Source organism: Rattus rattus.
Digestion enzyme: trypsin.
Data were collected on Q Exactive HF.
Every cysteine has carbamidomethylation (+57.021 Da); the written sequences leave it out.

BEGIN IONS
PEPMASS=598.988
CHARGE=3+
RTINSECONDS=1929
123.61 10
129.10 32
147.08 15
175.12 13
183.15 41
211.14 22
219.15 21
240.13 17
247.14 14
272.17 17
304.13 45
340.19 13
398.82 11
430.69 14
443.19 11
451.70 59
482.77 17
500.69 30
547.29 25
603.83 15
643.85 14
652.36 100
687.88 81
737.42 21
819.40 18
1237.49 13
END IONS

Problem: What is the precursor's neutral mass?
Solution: From (m/z − 1.00728) × 3 we get 1793.942 Da.

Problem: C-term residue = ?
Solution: That is arginine (R).

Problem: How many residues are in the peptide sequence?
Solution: Peptide length = 16 residues.

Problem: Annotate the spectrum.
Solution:
652.36,y(11)^2+
687.88,y(12)^2+
304.13,b(3)-18
183.15,int(PL-28)
547.29,y(9)^2+
211.14,int(PL)
219.15,int(FV-28)
737.42,y(13)^2+
482.77,y(8)^2+
272.17,y(2)
603.83,y(10)^2+
147.08,a(2)
643.85,y(11)-17^2+
247.14,int(FV)
340.19,int(PLE)
175.12,y(1)

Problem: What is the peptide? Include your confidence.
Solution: SSFVAPLEKSYGTRPR (secure, 99%)

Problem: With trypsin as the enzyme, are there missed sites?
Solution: Yes, 1; the enzyme did not cut after K9.

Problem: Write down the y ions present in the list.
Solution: y1, y2, y8, y9, y10, y11, y12 and y13.

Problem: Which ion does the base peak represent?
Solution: The ion at m/z 652.36 is y(11)^2+, corresponding to the last 11 residues (PLEKSYGTRPR), charge 2+.